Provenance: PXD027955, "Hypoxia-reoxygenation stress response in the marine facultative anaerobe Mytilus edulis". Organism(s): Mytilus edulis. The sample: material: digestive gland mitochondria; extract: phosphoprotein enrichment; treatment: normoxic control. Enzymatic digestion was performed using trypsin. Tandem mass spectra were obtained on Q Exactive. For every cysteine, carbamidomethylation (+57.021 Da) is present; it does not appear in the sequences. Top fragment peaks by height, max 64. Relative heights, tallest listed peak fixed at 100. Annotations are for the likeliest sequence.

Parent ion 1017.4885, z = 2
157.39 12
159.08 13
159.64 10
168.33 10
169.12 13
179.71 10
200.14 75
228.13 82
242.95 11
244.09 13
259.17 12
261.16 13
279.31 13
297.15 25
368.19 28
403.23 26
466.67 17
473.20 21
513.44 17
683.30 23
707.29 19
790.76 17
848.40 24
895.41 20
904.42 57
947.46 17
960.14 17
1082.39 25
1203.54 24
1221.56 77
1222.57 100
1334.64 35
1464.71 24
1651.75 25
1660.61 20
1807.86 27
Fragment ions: 261.16 is y2 +NK | 403.23 is y4 +AA | 848.40 is y8 | 1221.56 is y13 | 1334.64 is y14 +L | 228.13 is b2 +NI | 1203.54 is y13-H2O | 895.41 is y19-NH3²⁺ | 297.15 is b3-H2O | 368.19 is b4-H2O | 683.30 is b7-NH3 | 200.14 is a2 | 159.08 is int SA | 244.09 is int NE | 1222.57 is y13 iso1
Peptide candidates:
1. NISAANELSSGAASDDKAANK (confidence 0.90)
Calculated monoisotopic mass: 2032.9661 Da
Mass error: -1.8 ppm
Cleavages seen: 6 of 20
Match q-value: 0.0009
Protein match: Tyrosine-protein kinase (MEDL_6393, A0A8S3Q462)
Precursor neutral mass: 2032.962 Da